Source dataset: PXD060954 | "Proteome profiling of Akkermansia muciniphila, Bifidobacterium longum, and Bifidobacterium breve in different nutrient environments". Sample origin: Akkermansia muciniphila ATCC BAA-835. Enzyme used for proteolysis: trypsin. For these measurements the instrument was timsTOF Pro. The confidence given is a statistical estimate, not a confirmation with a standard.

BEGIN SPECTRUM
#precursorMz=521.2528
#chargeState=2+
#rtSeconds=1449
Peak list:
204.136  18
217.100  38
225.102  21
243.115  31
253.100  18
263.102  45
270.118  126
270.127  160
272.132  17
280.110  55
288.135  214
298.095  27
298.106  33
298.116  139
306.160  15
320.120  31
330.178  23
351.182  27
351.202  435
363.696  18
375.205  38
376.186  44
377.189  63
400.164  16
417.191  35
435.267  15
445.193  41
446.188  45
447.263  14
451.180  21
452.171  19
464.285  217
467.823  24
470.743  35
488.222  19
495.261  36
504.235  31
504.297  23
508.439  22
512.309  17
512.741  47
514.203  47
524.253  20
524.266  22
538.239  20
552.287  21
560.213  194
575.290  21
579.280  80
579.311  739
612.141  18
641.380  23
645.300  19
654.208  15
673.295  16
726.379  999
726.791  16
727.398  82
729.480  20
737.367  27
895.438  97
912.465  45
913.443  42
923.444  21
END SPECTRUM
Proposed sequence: EWFDIFGK
Certainty: near certain
Mods: none | Elemental formula: C52H68N10O13 | Calculated monoisotopic mass: 1040.4967 Da | Error: -5.5 ppm | Matched intensity: 67% | Cleavages seen: 6 of 7 | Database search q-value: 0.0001 | Protein: Cytochrome C family protein (Amuc_0379, B2UNA6) | Organism: Akkermansia muciniphila | Stretches of unproven order: G7-K8
Explained peaks: 204.136 is y2; 351.202 is y3; 464.285 is y4; 579.311 is y5; 726.379 is y6; 363.696 is y6 2+; 912.465 is y7; 447.263 is y4-NH3; 895.438 is y7-NH3; 298.116 is b2-H2O; 560.213 is b4-H2O; 673.295 is b5-H2O; 288.135 is a2; 512.741 is precursor-NH3 2+; 263.102 is int(FD); 376.186 is int(FDI)